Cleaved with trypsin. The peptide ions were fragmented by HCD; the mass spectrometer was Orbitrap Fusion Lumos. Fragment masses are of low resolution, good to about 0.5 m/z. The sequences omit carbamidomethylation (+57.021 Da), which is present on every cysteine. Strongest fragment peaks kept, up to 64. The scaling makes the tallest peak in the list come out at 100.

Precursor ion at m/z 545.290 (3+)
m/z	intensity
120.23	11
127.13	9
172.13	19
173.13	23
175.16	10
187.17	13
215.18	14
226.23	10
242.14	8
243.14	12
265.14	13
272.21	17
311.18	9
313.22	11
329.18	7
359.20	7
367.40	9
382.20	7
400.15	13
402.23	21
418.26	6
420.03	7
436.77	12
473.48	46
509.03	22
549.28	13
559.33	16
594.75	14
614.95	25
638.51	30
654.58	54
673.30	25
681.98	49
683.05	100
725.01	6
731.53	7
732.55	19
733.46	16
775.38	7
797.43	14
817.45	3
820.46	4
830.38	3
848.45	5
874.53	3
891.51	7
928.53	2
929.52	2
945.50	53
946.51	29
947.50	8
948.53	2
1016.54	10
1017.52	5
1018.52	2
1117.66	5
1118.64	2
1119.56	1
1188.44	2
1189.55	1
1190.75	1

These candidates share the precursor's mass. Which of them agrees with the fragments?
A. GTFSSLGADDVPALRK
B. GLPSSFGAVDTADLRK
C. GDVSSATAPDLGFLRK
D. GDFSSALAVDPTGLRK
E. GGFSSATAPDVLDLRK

Option C, GDVSSATAPDLGFLRK. Series b and y, matched ions: 2 for A, 1 for B, 18 for C, 4 for D and 1 for E.

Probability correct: 99%
Peak identities: 120.23 = immonium F, 173.13 = b2, 272.21 = b3, 359.20 = b4, 367.40 = y6^2 or y10-H2O^3, 418.26 = a5, 473.48 = y8^2, 509.03 = y9^2, 559.33 = y10^2, 594.75 = y11^2, 638.51 = y12^2, 681.98 = y13^2, 731.53 = y14^2, 830.38 = y7-H2O, 848.45 = y7, 928.53 = y8-NH3, 945.50 = y8, 946.51 = y8+i, 1016.54 = y9, 1017.52 = y9+i, 1117.66 = y10, 1118.64 = y10+i